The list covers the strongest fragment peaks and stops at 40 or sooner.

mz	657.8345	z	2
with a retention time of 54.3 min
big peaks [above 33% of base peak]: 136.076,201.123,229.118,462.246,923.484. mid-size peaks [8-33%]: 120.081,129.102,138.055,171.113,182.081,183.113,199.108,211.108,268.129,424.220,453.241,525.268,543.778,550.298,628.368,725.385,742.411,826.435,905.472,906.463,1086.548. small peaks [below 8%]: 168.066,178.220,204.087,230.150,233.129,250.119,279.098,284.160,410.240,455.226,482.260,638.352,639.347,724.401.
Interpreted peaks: y1 +Y (182.08); y3 +KN (424.22); y4 +T (525.27); y5 +L (638.35); y6 +S (725.39); y7 +T (826.44); y8 +P (923.48); y8 2+ (462.25); y9 +Y (1086.55); y9 2+ (543.78); b2 +EV (229.12); y2-NH3 (279.10); y8-H2O (905.47); y8-NH3 (906.46); y8-H2O 2+ (453.24); b2-H2O (211.11); a2 (201.12); internal-PT-CO (171.11); internal-PT (199.11); internal-TK (230.15); internal-PTSLTK (628.37); imm. Y (136.08)
Top hit: EVYPTSLTKNY
Match confidence: confident
PTMs: none; Formula: C60H91N13O20; Calculated mass: 1313.6503 Da; Backbone bonds with an ion: 8 of 10; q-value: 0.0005; Source protein: UDP-glucuronosyltransferase 2B15 (UGT2B15, P54855); Species: Homo sapiens

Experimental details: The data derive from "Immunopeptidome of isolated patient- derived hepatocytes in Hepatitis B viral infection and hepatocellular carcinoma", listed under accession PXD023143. The material is from Homo sapiens. Experimental condition: extract: HLA-I bound peptides (immunoprecipitation). Digestion protocol: none (no protease). Instrument: Orbitrap Fusion Lumos; fragmentation: HCD.